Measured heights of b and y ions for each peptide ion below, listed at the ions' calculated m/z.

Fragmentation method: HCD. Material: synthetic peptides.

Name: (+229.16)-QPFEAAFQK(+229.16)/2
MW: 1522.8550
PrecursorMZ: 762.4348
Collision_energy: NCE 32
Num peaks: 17
358.229 100 b1
376.276 19 y1
455.282 2 b2
504.334 12 y2
583.824 7 y8^2+
602.350 5 b3
651.403 14 y3
722.440 13 y4
731.393 12 b4
793.477 16 y5
802.430 7 b5
873.467 7 b6
922.520 7 y6
1020.535 5 b7
1069.588 3 y7
1148.594 5 b8
1166.641 66 y8

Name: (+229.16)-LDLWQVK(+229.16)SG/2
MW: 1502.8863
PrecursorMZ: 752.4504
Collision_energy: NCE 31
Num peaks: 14
343.254 38 b1
458.281 100 b2
520.329 40 y3
571.365 37 b3
619.398 26 y4
671.418 56 b7^2+
714.934 26 b8^2+
747.456 31 y5
757.445 23 b4
885.503 19 b5
933.536 22 y6
984.572 13 b6
1046.620 25 y7
1161.646 14 y8

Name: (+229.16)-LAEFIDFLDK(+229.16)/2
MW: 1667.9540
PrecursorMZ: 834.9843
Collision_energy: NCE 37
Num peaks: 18
343.254 49 b1
376.276 100 y1
414.291 33 b2
491.303 26 y2
543.334 61 b3
604.387 15 y3
690.402 42 b4
751.455 48 y4
803.486 20 b5
866.482 26 y5
918.513 55 b6
979.566 14 y6
1065.582 15 b7
1126.635 14 y7
1178.666 8 b8
1255.677 7 y8
1293.693 19 b9
1326.714 15 y9

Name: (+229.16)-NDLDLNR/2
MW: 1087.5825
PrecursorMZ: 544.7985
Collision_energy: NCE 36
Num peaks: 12
175.119 37 y1
289.162 4 y2
344.213 8 b1
402.246 78 y3
459.240 44 b2
517.273 4 y4
572.324 12 b3
630.357 29 y5
687.351 100 b4
745.384 6 y6
800.435 13 b5
914.478 13 b6

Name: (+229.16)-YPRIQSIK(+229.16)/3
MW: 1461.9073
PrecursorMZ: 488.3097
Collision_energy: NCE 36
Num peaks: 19
245.184 2 y2^2+
323.697 31 b3^2+
376.276 100 y1
380.239 4 b4^2+
393.234 77 b1
444.269 7 b5^2+
487.321 3 y6^2+
489.360 39 y2
490.286 2 b2
535.848 63 y7^2+
544.327 11 b7^2+
576.392 83 y3
646.387 21 b3
704.450 30 y4
759.471 5 b4
817.534 21 y5
887.530 3 b5
974.562 2 b6
1087.646 6 b7

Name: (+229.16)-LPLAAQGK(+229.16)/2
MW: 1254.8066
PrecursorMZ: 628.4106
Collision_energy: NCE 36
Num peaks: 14
343.254 76 b1
376.276 7 y1
433.297 19 y2
440.307 4 b2
457.287 11 y7^2+
553.391 7 b3
561.356 17 y3
624.428 9 b4
632.393 20 y4
695.465 6 b5
703.430 20 y5
816.514 5 y6
823.524 4 b6
913.567 100 y7

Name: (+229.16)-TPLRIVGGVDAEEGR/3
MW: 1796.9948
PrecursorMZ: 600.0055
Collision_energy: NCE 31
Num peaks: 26
175.119 13 y1
232.140 57 y2
331.218 17 b1
349.232 23 b4^2+
361.183 25 y3
405.774 4 b5^2+
455.308 5 b6^2+
483.819 2 b7^2+
490.226 2 y4
494.738 1 y10^2+
512.329 2 b8^2+
541.355 4 b3
561.263 48 y5
561.863 6 b9^2+
619.377 100 b10^2+
654.896 13 b11^2+
676.290 11 y6
719.417 53 b12^2+
734.399 29 y14^2+
775.358 2 y7
783.938 68 b13^2+
812.449 15 b14^2+
832.380 7 y8
889.401 26 y9
988.469 10 y10
1101.553 9 y11

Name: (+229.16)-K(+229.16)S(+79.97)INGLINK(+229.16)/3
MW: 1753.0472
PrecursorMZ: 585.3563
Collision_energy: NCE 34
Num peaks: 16
294.218 29 b1^2+
376.276 62 y1
377.717 60 b2^2+
434.259 15 b3^2+
490.319 100 y2
491.280 44 b4^2+
519.791 38 b5^2+
576.333 50 b6^2+
587.428 8 b1
603.403 83 y3
632.875 22 b7^2+
689.897 9 b8^2+
716.487 17 y4
773.508 46 y5
887.551 41 y6
1000.635 21 y7

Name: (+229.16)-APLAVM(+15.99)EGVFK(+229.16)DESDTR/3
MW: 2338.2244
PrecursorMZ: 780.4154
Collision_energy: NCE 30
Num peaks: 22
175.119 9 y1
276.167 100 y2
301.207 39 b1
398.260 2 b2
478.226 4 y4
511.344 7 b3
582.381 14 b4
607.268 13 y5
613.814 1 y8^2+
681.450 11 b5
691.859 6 y10^2+
722.295 2 y6
756.381 2 y11^2+
866.989 2 b12^2+
914.951 1 y14^2+
957.528 2 b7
1020.019 4 y16^2+
1032.540 9 b15^2+
1079.553 2 y7
1083.064 1 b16^2+
1226.621 3 y8
1382.711 1 y10

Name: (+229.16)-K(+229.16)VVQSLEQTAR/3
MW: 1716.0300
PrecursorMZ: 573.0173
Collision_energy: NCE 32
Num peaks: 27
175.119 58 y1
246.156 7 y2
294.218 34 b1^2+
343.752 67 b2^2+
347.204 6 y3
393.286 100 b3^2+
457.315 61 b4^2+
466.743 1 y8^2+
475.262 30 y4
500.831 46 b5^2+
557.373 45 b6^2+
587.428 5 b1
604.305 20 y5
621.895 83 b7^2+
685.924 39 b8^2+
717.389 12 y6
736.448 24 b9^2+
771.966 15 b10^2+
785.565 5 b3
804.421 29 y7
913.624 2 b4
932.480 33 y8
1000.656 1 b5
1031.548 18 y9
1113.740 1 b6
1130.616 9 y10
1242.782 3 b7

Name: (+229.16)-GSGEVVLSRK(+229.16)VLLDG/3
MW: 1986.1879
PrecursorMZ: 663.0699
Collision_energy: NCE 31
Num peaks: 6
515.335 17 y7^2+
557.825 33 b9^2+
560.288 67 b4
659.356 83 b5
714.461 100 y11^2+
758.425 50 b6

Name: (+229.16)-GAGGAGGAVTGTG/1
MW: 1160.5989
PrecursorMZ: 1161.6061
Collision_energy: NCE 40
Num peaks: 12
177.087 3 y2
287.192 44 b1
358.229 35 b2
415.250 32 b3
472.272 58 b4
543.309 34 b5
600.330 41 b6
657.352 100 b7
728.389 58 b8
827.457 12 b9
928.505 3 b10
985.526 1 b11